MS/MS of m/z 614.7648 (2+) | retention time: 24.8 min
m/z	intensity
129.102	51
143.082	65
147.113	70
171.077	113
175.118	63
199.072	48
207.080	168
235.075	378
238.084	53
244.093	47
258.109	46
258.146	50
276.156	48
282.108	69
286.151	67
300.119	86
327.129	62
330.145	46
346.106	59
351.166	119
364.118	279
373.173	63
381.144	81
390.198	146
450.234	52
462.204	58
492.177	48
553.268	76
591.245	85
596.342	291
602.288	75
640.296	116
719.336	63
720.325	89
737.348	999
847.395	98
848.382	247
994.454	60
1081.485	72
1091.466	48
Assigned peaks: {"129.102": "y1-H2O", "147.113": "y1", "171.077": "b2-CH4SO", "207.080": "a2", "235.075": "b2", "244.093": "int(NE)", "258.109": "int(EQ)", "258.146": "y2-H2O", "276.156": "y2", "300.119": "b3-CH4SO", "346.106": "b3-H2O", "364.118": "b3", "373.173": "y3-NH3", "390.198": "y3", "492.177": "b4", "553.268": "y4", "591.245": "int(PSYNE)", "640.296": "y5", "719.336": "y6-H2O", "720.325": "y6-NH3", "737.348": "y6", "847.395": "y7-H2O", "848.382": "y7-NH3", "994.454": "y8", "1081.485": "y9"}
Match: M[Oxidation]SEQPSYNEK, 0.99
Mods: oxidation on M1 | Calculated monoisotopic mass: 1227.5078 Da | Protein match: Egg-specific protein (693022, Q17219) | Location: 338-347 | Species: Bombyx mori | Order not shown by the fragments: none

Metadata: The biological material was derived from Bombyx mori. Recorded for this sample: material: whole animal; time: egg, freshly laid (white); stage: egg. Protease: trypsin. Fragment spectra were generated by HCD and measured on Orbitrap Exploris 480.